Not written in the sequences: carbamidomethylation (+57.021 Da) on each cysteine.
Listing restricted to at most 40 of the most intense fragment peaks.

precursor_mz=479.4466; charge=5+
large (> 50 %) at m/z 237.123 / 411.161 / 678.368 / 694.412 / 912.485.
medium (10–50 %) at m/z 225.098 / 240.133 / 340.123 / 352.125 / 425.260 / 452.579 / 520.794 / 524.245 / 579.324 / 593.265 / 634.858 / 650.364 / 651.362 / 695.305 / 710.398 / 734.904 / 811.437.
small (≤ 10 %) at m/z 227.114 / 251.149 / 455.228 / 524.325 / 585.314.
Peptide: SHDALSENALSVEKTTGEVHLR (99%)
Modifications: none
Elemental formula: C100H165N31O37
Calculated monoisotopic mass: 2392.1983 Da
Precursor mass error: -0.7 ppm
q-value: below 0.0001
Observed mass: 2392.197 Da
Residues the ladder does not order: S1-H2, S6-A9, G17-E18, H20-R22
Peaks accounted for:
225.098 → b2
251.149 → internal HL
340.123 → b3
411.161 → b4
425.260 → y3
452.579 → y12+++
520.794 → y9++
524.245 → b5
524.325 → y4
585.314 → y10++
593.265 → b6-H2O
634.858 → y11++
678.368 → y12++
710.398 → y6
734.904 → y13++
811.437 → y7
912.485 → y8

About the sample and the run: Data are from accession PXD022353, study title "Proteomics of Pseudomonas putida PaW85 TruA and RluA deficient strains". Organism: Pseudomonas putida KT2440. The sample: strain: PaW85 (KT2440 isogenic); material: whole cells; genotype: truA deletion; medium: M9 glucose + casamino acids; time: mid-log phase. enzyme=trypsin. The experiment used LTQ Orbitrap XL as its mass spectrometer.